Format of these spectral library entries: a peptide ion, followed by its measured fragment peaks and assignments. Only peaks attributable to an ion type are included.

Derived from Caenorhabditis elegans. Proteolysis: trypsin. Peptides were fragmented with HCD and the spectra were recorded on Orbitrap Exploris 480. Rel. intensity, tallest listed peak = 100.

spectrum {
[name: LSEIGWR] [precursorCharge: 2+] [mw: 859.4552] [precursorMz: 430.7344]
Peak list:
159.090,6.48 <W immonium>
173.128,32.59 <a2>
175.118,20.94 <y1>
183.112,13.16 <b2-H2O>
189.086,5.69 <int SE-CO>
199.071,4.73 <int SE-H2O>
201.122,43.75 <b2>
217.081,5.74 <int SE>
312.154,13.06 <b3-H2O>
330.163,4.76 <b3>
361.198,4.84 <y2>
401.193,5.18 <y3-NH3>
418.218,45.48 <y3>
531.301,42.21 <y4>
642.337,6.74 <y5-H2O>
660.343,63.38 <y5>
747.374,100.00 <y6>
}
Chance of being right: 0.99

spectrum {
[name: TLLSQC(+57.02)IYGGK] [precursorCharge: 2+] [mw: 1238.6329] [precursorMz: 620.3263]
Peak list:
129.102,8.32 <y1-H2O>
130.086,2.64 <y1-NH3>
136.075,3.77 <Y immonium>
147.112,2.48 <y1>
173.127,3.77 <int LS-CO>
187.143,100.00 <a2>
201.123,4.79 <int LS>
204.134,3.08 <y2>
215.138,60.39 <b2>
216.096,3.20 <int SQ>
261.154,11.96 <y3>
274.119,2.60 <int C(+57.02)I>
311.172,2.00 <int LSQ-H2O>
328.222,2.93 <b3>
329.180,5.32 <int LSQ>
402.179,2.33 <int QC(+57.02)I>
424.216,16.63 <y4>
456.714,2.35 <y8++>
489.211,5.03 <int LSQC(+57.02)>
537.300,6.17 <y5>
808.367,4.88 <y7-NH3>
825.389,9.29 <y7>
912.417,49.70 <y8>
1025.502,46.85 <y9>
}
Chance of being right: 0.99